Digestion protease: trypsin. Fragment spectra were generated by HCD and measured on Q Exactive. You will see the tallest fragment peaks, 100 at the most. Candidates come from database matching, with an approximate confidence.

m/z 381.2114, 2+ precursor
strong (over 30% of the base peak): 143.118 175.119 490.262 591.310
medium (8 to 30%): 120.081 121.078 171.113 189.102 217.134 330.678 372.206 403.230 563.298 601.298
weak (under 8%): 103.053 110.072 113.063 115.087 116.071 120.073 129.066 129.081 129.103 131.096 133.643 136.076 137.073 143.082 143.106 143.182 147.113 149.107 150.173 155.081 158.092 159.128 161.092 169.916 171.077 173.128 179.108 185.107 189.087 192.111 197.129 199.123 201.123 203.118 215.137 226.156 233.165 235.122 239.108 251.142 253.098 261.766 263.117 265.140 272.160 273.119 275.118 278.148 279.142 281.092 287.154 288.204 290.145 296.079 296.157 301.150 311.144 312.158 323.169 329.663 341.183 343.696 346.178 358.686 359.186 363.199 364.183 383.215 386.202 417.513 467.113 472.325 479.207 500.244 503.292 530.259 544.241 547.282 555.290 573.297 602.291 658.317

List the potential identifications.
LGTSIDR
How sure: highly likely, 95%
Other candidates: n/a

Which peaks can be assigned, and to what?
{"143.118": "a2", "158.092": "y1-17", "161.092": "int. TS-28", "171.077": "int. TS-18", "171.113": "b2", "173.128": "int. SI-28", "175.119": "y1", "189.087": "int. TS", "201.123": "int. SI", "272.160": "b3", "273.119": "y2-17", "287.154": "y5-18(2+)", "290.145": "y2", "296.157": "y5(2+)", "341.183": "b4-18", "372.206": "parent-18(2+)", "386.202": "y3-17", "403.230": "y3", "490.262": "y4", "573.297": "y5-18", "591.310": "y5"}

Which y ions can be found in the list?
y1, y2, y3, y4 and y5.